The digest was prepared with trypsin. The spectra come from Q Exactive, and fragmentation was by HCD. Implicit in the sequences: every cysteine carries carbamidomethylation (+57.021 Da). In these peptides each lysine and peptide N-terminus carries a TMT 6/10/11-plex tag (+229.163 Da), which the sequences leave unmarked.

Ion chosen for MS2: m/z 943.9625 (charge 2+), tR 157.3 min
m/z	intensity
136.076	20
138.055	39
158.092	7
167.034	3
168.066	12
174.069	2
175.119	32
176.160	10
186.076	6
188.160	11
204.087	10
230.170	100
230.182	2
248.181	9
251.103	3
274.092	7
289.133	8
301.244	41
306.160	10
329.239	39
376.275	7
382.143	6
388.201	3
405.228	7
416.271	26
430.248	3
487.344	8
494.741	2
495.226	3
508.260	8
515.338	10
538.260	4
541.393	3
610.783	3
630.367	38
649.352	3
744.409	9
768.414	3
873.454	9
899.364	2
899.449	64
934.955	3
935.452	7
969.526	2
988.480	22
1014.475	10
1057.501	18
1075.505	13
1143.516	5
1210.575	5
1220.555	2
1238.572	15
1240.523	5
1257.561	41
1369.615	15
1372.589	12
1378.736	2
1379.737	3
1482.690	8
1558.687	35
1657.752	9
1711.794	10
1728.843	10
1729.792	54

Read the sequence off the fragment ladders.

The precursor sits at m/z 943.9625 with charge 2+, so the neutral mass is 1885.910 Da.

Series: y; read from: C-terminus; start: water plus a proton (19.018):
y1 175.119: +156.101 = R
y2 306.160: +131.041 = M
y3 405.228: +99.068 = V
y5 649.352: +244.124 = a gap that could be F + P, or L/I + M
y7 899.449: +250.097 = a gap that could be S + Y
y8 1014.475: +115.026 = D
y9 1143.516: +129.041 = E
y10 1257.561: +114.045 = N
y11 1372.589: +115.028 = D
y? 1558.687: +186.098 = a gap that could be W, or S + V
Remaining mass between the last y ion and MH+: 328.23 = V with the terminal +229.16

b-ion series, N-terminus onward, starting at 1.007 (a proton):
b1 329.239: +328.232 = V with the terminal +229.16
b2 416.271: +87.032 = S
b3 515.338: +99.067 = V
b4 630.367: +115.029 = D
b5 744.409: +114.042 = N
b6 873.454: +129.045 = E
b7 988.480: +115.026 = D
b8 1075.505: +87.025 = S
b9 1238.572: +163.067 = Y
b10 1369.615: +131.043 = M
b11 1482.690: +113.075 = L/I
Subtract the last b ion from the whole peptide (MH+, less water): 386.22 = residues left unassigned

Matched peptide: VSVDNEDSYMLVMR. Calculated mass: 1885.912 Da. Note that the steps do not separate L from I.

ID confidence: secure, 99%
Fragment assignments:
175.119  y1 +R
306.160  y2 +M
405.228  y3 +V
649.352  y5 +ML
899.449  y7 +SY
1014.475  y8 +D
1143.516  y9 +E
1257.561  y10 +N
1372.589  y11 +D
1558.687  y13 +SV
329.239  b1 +V
416.271  b2 +S
515.338  b3 +V
630.367  b4 +D
744.409  b5 +N
873.454  b6 +E
988.480  b7 +D
1075.505  b8 +S
1238.572  b9 +Y
1369.615  b10 +M
1482.690  b11 +L
158.092  y1-17
289.133  y2-17
388.201  y3-17
1240.523  y10-17
1057.501  b8-18
1220.555  b9-18
301.244  a1
487.344  a3
1210.575  a9
934.955  precursor-18^2+
935.452  precursor-17^2+
251.103  int(SY)
382.143  int(SYM)
495.226  int(SYML)
136.076  immonium Y
230.170  cleaved tag